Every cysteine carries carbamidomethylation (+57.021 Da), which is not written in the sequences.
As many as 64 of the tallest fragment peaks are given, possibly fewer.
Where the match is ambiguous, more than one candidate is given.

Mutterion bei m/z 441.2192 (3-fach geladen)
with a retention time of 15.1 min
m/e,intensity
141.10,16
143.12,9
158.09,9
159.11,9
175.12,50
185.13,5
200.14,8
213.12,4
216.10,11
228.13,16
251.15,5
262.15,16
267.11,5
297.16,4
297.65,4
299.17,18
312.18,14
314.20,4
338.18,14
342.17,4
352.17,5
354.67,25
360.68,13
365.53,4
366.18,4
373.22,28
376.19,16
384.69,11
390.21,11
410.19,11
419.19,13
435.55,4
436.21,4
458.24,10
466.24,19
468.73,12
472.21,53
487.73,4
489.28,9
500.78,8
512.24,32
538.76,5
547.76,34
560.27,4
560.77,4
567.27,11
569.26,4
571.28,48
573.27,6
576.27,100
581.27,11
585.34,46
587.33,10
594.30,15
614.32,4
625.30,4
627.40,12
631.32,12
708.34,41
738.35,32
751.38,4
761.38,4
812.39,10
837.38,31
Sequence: [Acetyl]-KGASVEHVCHR
Chance of being right: 0.98
Mods: acetylation on the N-terminus | Calculated monoisotopic mass: 1320.6357 Da | Precursor mass error: +0.1 ppm | Matched intensity: 60% | Bonds covered: 10 of 10 | Source protein: Developmentally-regulated GTP-binding protein 2 (DRG2, P55039) | Residues: 311-321
Ions assigned: 175.12: y1; 312.18: y2; 472.21: y3; 571.28: y4; 708.34: y5; 354.67: y5²⁺; 837.38: y6; 419.19: y6²⁺; 468.73: y7²⁺; 512.24: y8²⁺; 547.76: y9²⁺; 576.27: y10²⁺; 228.13: b2; 299.17: b3; 614.32: b6; 751.38: b7; 376.19: b7²⁺; 158.09: y1-NH3; 410.19: y6-H2O²⁺; 538.76: y9-H2O²⁺; 567.27: y10-H2O²⁺; 143.12: a1; 200.14: a2; 435.55: precursor-NH3³⁺; 216.10: internal GAS; 267.11: internal EH; 366.18: internal VEH

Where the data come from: Species of origin: Homo sapiens. Protein amino groups acetylated, ubiquitin removed by USP2 catalytic core, freed lysine amines chemically tagged; ubiquitinated peptides isolated by COFRADIC fractionation; LC-MS/MS on Q Exactive. Sample conditions: run type: fraction series; strain: Jurkat; material: cell lysate; extract: ubiquitinated peptides (COFRADIC enrichment); method: Q Exactive. The peptides result from digestion with trypsin. The data were collected using HCD fragmentation.